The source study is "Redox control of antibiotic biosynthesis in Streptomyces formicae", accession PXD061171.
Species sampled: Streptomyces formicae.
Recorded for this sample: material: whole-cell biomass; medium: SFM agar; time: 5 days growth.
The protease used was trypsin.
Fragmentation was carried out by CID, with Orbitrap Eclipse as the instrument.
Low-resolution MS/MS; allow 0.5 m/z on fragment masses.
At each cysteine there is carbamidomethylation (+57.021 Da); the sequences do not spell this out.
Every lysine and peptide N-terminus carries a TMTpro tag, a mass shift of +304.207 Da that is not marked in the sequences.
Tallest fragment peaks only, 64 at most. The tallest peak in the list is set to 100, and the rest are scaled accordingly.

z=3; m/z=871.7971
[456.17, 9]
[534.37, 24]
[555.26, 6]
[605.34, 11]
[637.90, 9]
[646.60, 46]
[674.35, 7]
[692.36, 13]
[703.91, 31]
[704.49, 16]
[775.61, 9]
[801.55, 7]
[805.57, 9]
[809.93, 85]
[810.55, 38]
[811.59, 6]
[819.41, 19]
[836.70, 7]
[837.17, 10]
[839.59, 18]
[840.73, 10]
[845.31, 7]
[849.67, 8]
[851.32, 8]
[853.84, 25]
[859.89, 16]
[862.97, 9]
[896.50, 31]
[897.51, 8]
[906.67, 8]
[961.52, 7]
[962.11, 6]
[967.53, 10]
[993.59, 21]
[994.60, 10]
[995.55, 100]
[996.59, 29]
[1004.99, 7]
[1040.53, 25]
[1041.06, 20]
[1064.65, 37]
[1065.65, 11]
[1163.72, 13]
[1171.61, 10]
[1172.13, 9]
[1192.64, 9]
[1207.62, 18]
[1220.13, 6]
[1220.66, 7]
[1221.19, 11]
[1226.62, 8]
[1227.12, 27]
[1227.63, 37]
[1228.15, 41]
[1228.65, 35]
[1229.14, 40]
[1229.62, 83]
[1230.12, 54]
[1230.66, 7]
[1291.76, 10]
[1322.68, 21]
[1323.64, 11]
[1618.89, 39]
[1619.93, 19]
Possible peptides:
1. NDASFGVPDDQVASTTKPR - 0.99
Mods: only the fixed ones
Cleavages seen: 16 of 18
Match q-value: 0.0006
Source protein: Putative penicillin acylase (KY5_1558c, A0A291Q500)
Position in protein: 111-129
Protein's organism: Streptomyces formicae
Explained peaks: b7 (995.55) | y12++ (809.93) | y9++ (646.60) | y12 (1618.89) | y7 (1064.65) | y10++ (703.91) | b6 (896.50) | b7 iso1 (996.59) | y17++ (1040.53) | b2 (534.37) | b10 (1322.68) | y6 (993.59) | y12 iso1 (1619.93) | b5 (839.59) | b9 (1207.62) | y3 (704.49) | y13++ (859.89) | y8 (1163.72) | b4 (692.36) | b10 iso1 (1323.64) | b3 (605.34) | y7 iso1 (1065.65) | y6 iso1 (994.60) | b17++ (1171.61) | y9 (1291.76) | b5 iso1 (840.73) | a7 (967.53) | y4 (805.57) | b12++ (775.61) | y5 (906.67) | b6 iso1 (897.51) | y15++ (961.52) | b14-H2O++ (845.31) | b4-H2O (674.35) | y16++ (1004.99) | b18++ (1220.13)